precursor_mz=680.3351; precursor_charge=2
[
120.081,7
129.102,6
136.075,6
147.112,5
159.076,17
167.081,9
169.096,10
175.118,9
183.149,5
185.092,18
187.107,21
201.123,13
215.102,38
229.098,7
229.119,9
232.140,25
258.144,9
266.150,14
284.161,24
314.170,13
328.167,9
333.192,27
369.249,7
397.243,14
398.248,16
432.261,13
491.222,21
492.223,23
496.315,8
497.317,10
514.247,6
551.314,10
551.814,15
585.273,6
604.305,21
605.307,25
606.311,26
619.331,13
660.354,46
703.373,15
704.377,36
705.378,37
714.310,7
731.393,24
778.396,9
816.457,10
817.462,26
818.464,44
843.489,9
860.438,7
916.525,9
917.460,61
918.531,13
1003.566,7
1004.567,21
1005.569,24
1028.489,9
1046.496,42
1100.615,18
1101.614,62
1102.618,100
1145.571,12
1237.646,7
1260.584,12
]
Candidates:
#1 VDVEGEAPMVWK - 99%
Modifications: none; Molecular formula: C61H94N14O19S; Mass error: +1.2 ppm; Protein: Uncharacterized protein (TGME49_250820, A0A125YIE5); Location: 295-306; Taxon: Toxoplasma gondii; Residues the ladder does not order: P8-M9
Peak labels: 129.102 (y1-H2O) | 147.112 (y1) | 187.107 (a2) | 215.102 (b2) | 314.170 (b3) | 328.167 (PMV internal) | 333.192 (y2) | 432.261 (y3) | 514.247 (PMVW internal) | 660.354 (y5) | 731.393 (y6) | 860.438 (y7) | 917.460 (y8) | 1028.489 (y9-H2O) | 1046.496 (y9) | 1145.571 (y10) | 1260.584 (y11)
Likely also present: TGVPSVIVIGSDGR, charge 2, m/z 678.88; its peaks: 159.076 (b2) | 175.118 (y1) | 232.140 (y2) | 258.144 (b3) | 491.222 (y5) | 604.305 (y6) | 703.373 (y7) | 816.457 (y8)

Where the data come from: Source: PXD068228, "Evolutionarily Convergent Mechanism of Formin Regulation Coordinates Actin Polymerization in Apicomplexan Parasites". Sample from Toxoplasma gondii ME49. The sample: strain: ME49; extract: in-gel tryptic digest. Enzymatic digestion was performed using trypsin. Run on Orbitrap Eclipse.